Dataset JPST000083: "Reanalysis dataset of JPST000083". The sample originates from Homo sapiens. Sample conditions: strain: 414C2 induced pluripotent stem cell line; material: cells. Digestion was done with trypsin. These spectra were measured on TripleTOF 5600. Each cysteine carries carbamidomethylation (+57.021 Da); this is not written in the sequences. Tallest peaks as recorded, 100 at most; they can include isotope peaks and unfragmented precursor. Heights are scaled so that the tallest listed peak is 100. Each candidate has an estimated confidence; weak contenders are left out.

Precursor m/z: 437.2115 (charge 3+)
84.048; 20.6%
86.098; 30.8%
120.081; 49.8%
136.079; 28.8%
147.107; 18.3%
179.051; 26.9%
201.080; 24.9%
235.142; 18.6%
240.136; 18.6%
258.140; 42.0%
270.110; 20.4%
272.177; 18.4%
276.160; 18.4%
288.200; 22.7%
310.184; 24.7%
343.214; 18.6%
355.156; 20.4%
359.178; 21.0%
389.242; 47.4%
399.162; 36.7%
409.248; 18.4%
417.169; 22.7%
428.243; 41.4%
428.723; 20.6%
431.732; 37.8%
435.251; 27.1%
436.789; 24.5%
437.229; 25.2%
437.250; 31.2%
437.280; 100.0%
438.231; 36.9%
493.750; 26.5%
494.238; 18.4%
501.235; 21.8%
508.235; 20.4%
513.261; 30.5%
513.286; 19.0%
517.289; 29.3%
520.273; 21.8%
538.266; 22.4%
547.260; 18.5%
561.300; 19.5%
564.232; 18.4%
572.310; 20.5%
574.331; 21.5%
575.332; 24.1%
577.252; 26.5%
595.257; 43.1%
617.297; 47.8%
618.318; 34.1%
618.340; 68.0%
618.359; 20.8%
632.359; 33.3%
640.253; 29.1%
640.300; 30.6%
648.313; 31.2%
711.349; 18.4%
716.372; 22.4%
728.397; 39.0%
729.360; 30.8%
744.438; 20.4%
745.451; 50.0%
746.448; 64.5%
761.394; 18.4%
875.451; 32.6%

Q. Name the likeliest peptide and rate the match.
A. ESAEFQTQLEK [almost certain]

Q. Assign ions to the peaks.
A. {"86.098": "L/I immonium", "120.081": "F immonium", "258.140": "y2-H2O", "270.110": "b3-H2O", "276.160": "y2", "389.242": "y3", "417.169": "b4", "517.289": "y4", "538.266": "y9-H2O(2+)", "564.232": "b5", "618.340": "y5", "728.397": "y6-H2O", "875.451": "y7-H2O"}

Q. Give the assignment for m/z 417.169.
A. Peak m/z 417.169 -> b4: the first 4 residues (ESAE), charge 1+.

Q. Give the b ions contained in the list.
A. b4 and b5.

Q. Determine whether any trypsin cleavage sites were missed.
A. No site was missed.

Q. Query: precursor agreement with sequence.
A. With a calculated m/z of 437.2139, the error comes to -5.4 ppm.